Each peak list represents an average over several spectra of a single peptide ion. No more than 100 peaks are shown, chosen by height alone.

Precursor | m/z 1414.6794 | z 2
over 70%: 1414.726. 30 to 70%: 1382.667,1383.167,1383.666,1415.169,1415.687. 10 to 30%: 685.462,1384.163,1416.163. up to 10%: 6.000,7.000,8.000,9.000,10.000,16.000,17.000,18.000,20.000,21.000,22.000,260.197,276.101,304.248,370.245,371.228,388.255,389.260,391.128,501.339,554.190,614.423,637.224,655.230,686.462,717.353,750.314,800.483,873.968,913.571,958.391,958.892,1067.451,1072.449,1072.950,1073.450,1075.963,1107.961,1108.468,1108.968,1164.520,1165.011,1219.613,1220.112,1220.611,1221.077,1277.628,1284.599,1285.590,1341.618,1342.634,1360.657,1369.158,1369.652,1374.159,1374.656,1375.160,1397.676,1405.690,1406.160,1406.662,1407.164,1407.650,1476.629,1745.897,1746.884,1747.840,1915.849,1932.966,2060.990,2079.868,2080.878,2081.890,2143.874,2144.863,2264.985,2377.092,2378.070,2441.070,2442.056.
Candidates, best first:
- M[+15.9949]QDYTLEADEGRDMMLLDALIQLK (99%)
Formula: C120H198N30O42S3; Calculated monoisotopic mass: 2827.3442 Da; Protein: Succinate dehydrogenase iron-sulfur subunit (sdhB, P07014); Location: 20-43; Species: Escherichia coli
Peaks accounted for: 260.197: y_2, 276.101: b_2, 370.245: y_3-H2O, 371.228: y_3-NH3, 388.255: y_3, 389.260: y_3 isotope, 391.128: b_3, 501.339: y_4, 554.190: b_4, 614.423: y_5, 637.224: b_5-H2O, 655.230: b_5, 685.462: y_6, 686.462: y_6 isotope, 750.314: b_6-H2O, 800.483: y_7, 913.571: y_8, 958.391: b_16++, 958.892: b_16++ isotope, 1072.449: b_18++, 1072.950: b_18++ isotope, 1073.450: b_18++ 2nd isotope, 1107.961: b_19++, 1108.468: b_19++ isotope, 1108.968: b_19++ 2nd isotope, 1164.520: b_20++, 1165.011: b_20++ isotope, 1219.613: y_21++, 1220.112: y_21++ isotope, 1220.611: y_21++ 2nd isotope, 1341.618: b_23++, 1382.667: precursor-CH4SO++, 1383.167: precursor-CH4SO++ isotope, 1383.666: precursor-CH4SO++ 2nd isotope, 1384.163: precursor-CH4SO++ 3rd isotope, 1405.690: precursor-H2O++, 1406.160: precursor-NH3++, 1406.662: precursor-NH3++ isotope, 1407.164: precursor-NH3++ 2nd isotope, 1407.650: precursor-NH3++ 3rd isotope, 1476.629: b_13-CH4SO, 1745.897: y_15, 1746.884: y_15 isotope, 2060.990: y_18, 2079.868: b_18-CH4SO, 2080.878: b_18-CH4SO isotope, 2081.890: b_18-CH4SO 2nd isotope, 2143.874: b_18, 2144.863: b_18 isotope, 2377.092: b_21-CH4SO, 2378.070: b_21-CH4SO isotope, 2441.070: b_21, 2442.056: b_21 isotope

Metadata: Biological source: Escherichia coli. Fragmented using HCD.